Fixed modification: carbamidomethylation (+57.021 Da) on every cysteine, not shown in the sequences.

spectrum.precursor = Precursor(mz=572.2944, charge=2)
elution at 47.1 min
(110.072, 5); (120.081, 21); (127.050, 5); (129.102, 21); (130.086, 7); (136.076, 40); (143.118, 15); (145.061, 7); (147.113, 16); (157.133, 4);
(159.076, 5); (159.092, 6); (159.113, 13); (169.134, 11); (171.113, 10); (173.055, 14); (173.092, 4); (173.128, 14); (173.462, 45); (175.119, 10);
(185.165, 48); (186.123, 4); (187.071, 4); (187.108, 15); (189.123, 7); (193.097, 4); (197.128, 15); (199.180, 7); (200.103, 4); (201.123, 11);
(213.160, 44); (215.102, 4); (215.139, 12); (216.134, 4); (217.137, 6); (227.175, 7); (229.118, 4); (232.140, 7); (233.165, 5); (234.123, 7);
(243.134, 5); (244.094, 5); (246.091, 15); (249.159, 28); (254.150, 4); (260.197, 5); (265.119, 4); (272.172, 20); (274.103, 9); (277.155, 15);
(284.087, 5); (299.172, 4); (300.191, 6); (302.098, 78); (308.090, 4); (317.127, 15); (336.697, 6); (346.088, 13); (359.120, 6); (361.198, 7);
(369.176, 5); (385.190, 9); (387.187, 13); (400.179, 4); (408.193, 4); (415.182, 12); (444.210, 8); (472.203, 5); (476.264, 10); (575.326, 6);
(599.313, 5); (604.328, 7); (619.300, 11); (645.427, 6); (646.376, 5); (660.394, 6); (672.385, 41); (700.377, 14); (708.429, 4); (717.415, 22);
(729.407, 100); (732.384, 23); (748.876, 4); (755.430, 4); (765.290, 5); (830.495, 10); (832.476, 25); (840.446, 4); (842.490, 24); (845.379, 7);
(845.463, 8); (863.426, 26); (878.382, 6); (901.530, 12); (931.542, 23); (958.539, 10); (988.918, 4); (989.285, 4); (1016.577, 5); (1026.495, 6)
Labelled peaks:
145.061,a2
173.055,b2
175.119,y1
232.140,y2
254.150,internal-GPV
274.103,a3
284.087,b3-H2O
302.098,b3
336.697,y6^2+
385.190,internal-GPVM
387.187,a4
415.182,b4
444.210,a5
472.203,b5
476.264,y4
672.385,y6
729.407,y7
842.490,y8
Best match: N(+0.98)GEIGPVMIGR (confidence 0.65); alternatively N(+0.98)GEIGPVMLGR (confidence 0.30)
Measured neutral mass: 1142.574 Da

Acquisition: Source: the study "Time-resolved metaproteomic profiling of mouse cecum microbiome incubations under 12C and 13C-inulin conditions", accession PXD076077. Cecal microbial cells incubated anaerobically at 37 °C in 10-fold diluted Gifu medium with 4 g/l inulin or U-13C-inulin; proteins trypsin-digested; label-free DDA LC-MS/MS on Orbitrap Fusion. Proteins were subjected to digestion with trypsin. MS2 spectra: HCD, acquired on Orbitrap Fusion.